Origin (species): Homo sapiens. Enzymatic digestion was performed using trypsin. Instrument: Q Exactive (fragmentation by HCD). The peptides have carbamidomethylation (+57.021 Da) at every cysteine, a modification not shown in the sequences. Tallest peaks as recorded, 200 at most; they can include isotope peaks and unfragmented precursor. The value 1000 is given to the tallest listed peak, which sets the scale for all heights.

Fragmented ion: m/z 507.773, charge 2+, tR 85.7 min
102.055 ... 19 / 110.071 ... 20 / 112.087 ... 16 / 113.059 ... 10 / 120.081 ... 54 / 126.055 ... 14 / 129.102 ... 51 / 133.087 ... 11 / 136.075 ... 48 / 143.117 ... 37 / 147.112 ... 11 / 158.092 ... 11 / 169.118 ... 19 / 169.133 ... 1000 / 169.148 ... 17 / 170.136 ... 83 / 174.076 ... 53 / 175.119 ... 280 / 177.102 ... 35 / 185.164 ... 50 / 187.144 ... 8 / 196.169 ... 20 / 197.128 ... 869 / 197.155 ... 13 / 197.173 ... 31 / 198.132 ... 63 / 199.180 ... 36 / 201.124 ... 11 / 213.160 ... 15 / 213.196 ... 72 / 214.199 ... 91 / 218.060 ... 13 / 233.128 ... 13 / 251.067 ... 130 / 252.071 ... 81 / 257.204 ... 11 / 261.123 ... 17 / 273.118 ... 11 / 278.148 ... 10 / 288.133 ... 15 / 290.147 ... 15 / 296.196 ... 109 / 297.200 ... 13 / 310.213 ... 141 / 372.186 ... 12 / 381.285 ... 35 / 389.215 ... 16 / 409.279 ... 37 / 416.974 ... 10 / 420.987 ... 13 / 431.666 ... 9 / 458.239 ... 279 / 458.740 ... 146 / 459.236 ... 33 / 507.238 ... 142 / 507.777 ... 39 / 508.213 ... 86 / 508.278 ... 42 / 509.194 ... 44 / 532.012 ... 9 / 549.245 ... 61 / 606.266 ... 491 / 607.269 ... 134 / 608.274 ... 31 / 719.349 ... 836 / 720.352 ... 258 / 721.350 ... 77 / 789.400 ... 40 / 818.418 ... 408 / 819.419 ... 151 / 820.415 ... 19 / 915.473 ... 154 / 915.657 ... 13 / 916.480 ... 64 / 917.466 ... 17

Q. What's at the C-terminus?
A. It is arginine (R).

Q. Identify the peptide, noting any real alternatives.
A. VPVLGCVDR
Certainty: 0.99

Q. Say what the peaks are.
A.
169.133 a2
197.128 b2
719.349 y6
606.266 y5
818.418 y7
175.119 y1
458.239 y8^2+
720.352 y6 13C
915.473 y8
819.419 y7 13C
458.740 y8^2+ 13C
310.213 internal PVL
607.269 y5 13C
296.196 b3
170.136 a2 13C
721.350 y6 13C2
916.480 y8 13C
198.132 b2 13C
549.245 y4
185.164 internal VL-28
409.279 b4
381.285 a4
608.274 y5 13C2
112.087 immonium R-17
389.215 y3
213.160 internal VL
290.147 y2
218.060 internal GC
297.200 b3 13C
372.186 y3-17
273.118 y2-17
158.092 y1-17